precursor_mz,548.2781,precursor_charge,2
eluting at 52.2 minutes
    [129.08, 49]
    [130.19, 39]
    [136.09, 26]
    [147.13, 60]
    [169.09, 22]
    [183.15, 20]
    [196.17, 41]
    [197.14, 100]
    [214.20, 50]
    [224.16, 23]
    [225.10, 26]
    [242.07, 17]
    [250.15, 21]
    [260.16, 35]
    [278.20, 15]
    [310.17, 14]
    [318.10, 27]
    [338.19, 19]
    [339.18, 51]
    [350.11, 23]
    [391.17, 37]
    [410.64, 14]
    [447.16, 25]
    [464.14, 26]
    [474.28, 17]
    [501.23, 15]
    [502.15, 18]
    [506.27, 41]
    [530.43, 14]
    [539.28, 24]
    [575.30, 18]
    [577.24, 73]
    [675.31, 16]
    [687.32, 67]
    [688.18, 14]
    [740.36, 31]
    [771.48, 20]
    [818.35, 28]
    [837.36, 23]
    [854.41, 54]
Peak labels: 129.08 (y1-H2O), 136.09 (Y immonium), 147.13 (y1), 214.20 (a2), 224.16 (b2-H2O), 225.10 (b2-NH3), 242.07 (b2), 260.16 (y2), 338.19 (b3-H2O), 339.18 (b3-NH3), 391.17 (y3), 501.23 (b4-H2O), 502.15 (b4-NH3), 506.27 (y4), 539.28 (parent-H2O 2+), 577.24 (y5), 687.32 (b6-H2O), 688.18 (b6-H2O isotope), 740.36 (y6), 818.35 (b7-H2O), 837.36 (y7-NH3), 854.41 (y7)
Hits:
1. QLNYADMLK, very high
Precursor mass error: -1.3 ppm
Matched intensity: 62%
Backbone bonds with an ion: 7 of 8
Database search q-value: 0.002
Source protein: Cytoplasmic dynein 1 heavy chain 1 (DYNC1H1, Q14204)
Residues: 3399-3407
Precursor neutral mass: 1094.542 Da
Termini: one end was not made by the enzyme
Stretches of unproven order: Q1-L2

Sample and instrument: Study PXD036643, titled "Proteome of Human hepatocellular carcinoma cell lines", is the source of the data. Source organism: Homo sapiens. Peptides were generated by digestion with trypsin. Instrument = Q Exactive HF; fragmentation = HCD. Fragment masses are of low resolution, good to about 0.5 m/z.